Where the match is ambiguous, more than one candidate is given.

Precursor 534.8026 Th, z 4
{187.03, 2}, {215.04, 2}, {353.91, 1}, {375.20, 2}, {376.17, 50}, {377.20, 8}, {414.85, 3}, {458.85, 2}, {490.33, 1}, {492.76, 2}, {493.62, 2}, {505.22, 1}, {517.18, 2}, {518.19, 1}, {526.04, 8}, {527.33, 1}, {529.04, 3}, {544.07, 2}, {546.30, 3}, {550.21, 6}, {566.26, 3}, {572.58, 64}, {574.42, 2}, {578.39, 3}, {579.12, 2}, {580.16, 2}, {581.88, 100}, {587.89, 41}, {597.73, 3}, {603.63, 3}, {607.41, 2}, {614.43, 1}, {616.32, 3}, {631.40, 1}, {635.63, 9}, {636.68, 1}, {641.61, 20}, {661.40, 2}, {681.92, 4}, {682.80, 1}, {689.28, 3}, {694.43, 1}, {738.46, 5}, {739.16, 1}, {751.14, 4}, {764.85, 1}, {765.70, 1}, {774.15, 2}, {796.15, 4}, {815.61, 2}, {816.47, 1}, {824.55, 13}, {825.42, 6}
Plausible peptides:
1. DVLAQITELHQNLDGLK(tmt) | 0.99
Chemical formula: C91[13C]4H159N24[15N]O30; Mass error: +1.1 ppm; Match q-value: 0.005; Observed mass: 2135.181 Da; Residues the ladder does not order: D1-V2, L3-N12
Matched peaks:
- y1, 376.17
- y3, 546.30
- y4, 661.40
- y15^3, 641.61
- b2, 215.04
- b12^2, 681.92
- b13^2, 738.46
- b15^2, 824.55
- y15-H2O^3, 635.63
- y1+i, 377.20

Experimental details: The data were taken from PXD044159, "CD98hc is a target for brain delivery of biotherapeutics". The sample was taken from Homo sapiens. Proteolysis was carried out with trypsin. The instrument in this experiment was Orbitrap Fusion; ions were fragmented by CID. Expect fragment mass errors of up to 0.5 m/z.